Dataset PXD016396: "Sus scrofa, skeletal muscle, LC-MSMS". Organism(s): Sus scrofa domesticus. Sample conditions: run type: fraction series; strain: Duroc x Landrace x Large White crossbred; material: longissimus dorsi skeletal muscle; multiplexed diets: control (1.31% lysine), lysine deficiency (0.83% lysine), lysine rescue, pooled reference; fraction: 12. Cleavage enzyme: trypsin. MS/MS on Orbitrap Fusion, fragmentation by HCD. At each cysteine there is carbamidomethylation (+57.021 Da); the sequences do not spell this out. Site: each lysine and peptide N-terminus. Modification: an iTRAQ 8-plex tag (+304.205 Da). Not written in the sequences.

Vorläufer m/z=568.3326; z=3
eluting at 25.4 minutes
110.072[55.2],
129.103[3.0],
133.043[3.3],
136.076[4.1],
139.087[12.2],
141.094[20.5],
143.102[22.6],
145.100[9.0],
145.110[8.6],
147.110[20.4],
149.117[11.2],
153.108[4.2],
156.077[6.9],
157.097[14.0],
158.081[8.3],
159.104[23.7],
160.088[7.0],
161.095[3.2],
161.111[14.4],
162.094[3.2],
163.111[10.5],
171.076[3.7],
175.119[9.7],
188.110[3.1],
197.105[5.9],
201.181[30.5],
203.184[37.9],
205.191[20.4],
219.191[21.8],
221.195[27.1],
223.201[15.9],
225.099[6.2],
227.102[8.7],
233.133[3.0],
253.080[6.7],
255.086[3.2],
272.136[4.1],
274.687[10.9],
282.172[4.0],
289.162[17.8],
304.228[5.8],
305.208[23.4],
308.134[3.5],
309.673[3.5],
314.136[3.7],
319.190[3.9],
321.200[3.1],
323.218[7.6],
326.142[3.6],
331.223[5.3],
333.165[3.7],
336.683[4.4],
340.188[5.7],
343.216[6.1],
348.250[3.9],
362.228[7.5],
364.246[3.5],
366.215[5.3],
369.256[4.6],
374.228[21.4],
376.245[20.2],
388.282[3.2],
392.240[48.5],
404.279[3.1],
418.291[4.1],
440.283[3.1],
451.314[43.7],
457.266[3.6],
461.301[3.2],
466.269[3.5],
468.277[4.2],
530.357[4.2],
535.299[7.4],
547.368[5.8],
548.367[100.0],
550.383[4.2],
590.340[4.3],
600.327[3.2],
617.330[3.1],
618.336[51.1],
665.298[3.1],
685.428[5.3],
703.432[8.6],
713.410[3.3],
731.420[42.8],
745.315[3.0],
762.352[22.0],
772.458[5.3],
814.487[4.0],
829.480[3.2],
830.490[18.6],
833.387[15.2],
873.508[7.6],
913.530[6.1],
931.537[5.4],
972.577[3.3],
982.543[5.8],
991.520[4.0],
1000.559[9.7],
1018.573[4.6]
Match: SPELVTSHPK (high, 99%)
Theoretical neutral mass: 1701.9875 Da
Backbone bonds with an ion: 8 of 9
Neutral mass: 1701.976 Da
Order taken from the database: P2-E3
Annotated peaks:
y2: 548.37
H immonium: 110.07
b3: 618.34
b1: 392.24
y1: 451.31
b4: 731.42
b5: 830.49
y2 2+: 274.69
b7-H2O: 1000.56
y5: 873.51
y3 2+: 343.22
b6-H2O: 913.53
b6: 931.54
y3: 685.43
y4: 772.46
b7: 1018.57
a3: 590.34
y2-H2O: 530.36
int. TSH: 326.14
int. TSH-H2O: 308.13
a1: 364.25
y6: 972.58
b4-H2O: 713.41
a2: 461.30
b3-H2O: 600.33